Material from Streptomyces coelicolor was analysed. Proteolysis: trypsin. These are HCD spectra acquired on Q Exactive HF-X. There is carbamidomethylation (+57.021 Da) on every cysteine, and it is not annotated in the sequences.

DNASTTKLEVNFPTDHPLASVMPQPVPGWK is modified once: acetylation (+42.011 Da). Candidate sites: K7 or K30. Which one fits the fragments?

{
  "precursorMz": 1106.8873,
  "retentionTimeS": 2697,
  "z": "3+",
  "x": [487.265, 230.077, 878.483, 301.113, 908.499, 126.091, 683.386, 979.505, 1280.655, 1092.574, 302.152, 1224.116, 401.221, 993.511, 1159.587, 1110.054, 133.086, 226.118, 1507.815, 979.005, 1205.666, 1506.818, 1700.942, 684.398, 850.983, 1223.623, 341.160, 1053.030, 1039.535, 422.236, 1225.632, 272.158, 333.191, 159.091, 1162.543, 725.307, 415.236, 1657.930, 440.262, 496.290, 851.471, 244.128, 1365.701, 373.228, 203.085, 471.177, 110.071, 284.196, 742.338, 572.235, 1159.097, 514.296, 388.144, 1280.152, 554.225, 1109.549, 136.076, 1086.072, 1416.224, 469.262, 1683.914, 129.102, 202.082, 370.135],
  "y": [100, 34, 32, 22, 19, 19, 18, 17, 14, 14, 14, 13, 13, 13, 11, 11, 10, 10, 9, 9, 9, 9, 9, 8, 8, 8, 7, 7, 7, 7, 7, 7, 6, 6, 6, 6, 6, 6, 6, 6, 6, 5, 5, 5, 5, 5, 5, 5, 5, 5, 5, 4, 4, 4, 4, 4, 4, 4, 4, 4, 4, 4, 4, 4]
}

K7 is the site: DNASTTK(ac)LEVNFPTDHPLASVMPQPVPGWK. Ion evidence (y4 at 487.265, y6 at 683.386 and y8 at 908.499) fits K7, not K30.

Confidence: almost certain
Peak labels: 110.071 is imm H; 126.091 is imm K(ac)-NH3; 129.102 is y1-H2O; 159.091 is imm W; 202.082 is a2; 226.118 is int PQ; 230.077 is b2; 272.158 is int TK(ac); 284.196 is int K(ac)L; 301.113 is b3; 333.191 is y2; 341.160 is int PGW; 370.135 is b4-H2O; 388.144 is b4; 422.236 is int PQPV; 471.177 is b5-H2O; 487.265 is y4; 572.235 is b6-H2O; 683.386 is y6; 742.338 is b7-H2O; 908.499 is y8; 979.005 is y18 2+; 979.505 is y18 2+ 13C; 1039.535 is y9; 1109.549 is y20 2+; 1110.054 is y20 2+ 13C; 1159.097 is y21 2+; 1223.623 is y22 2+; 1224.116 is y22 2+ 13C; 1225.632 is y11; 1280.152 is y23 2+; 1506.818 is y14; 1507.815 is y14 13C